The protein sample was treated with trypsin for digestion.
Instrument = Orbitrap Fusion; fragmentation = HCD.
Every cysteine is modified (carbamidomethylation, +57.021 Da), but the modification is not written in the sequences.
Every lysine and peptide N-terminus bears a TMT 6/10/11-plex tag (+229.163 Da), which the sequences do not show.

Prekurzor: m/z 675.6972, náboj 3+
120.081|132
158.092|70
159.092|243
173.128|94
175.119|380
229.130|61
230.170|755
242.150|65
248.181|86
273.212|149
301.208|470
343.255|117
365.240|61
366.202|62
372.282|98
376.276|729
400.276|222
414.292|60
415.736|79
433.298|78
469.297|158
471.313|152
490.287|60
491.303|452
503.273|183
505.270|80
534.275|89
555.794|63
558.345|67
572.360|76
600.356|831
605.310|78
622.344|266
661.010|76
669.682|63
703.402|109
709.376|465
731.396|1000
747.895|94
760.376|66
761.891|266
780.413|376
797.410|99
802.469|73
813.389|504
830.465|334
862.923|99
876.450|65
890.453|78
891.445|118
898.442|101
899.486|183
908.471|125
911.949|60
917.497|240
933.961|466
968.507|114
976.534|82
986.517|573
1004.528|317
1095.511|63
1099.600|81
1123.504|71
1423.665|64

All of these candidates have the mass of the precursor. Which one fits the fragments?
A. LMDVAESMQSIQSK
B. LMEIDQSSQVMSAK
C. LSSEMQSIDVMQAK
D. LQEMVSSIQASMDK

D.

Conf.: firm
Identified fragments: 376.276 is y1; 491.303 is y2; 622.344 is y3; 709.376 is y4; 780.413 is y5; 908.471 is y6; 343.255 is b1; 471.313 is b2; 600.356 is b3; 731.396 is b4; 830.465 is b5; 917.497 is b6; 1004.528 is b7; 890.453 is y6-H2O; 891.445 is y6-NH3; 899.486 is b6-H2O; 986.517 is b7-H2O; 1099.600 is b8-H2O; 572.360 is a3; 703.402 is a4; 802.469 is a5; 976.534 is a7; 242.150 is int IQ; 230.170 is tag ion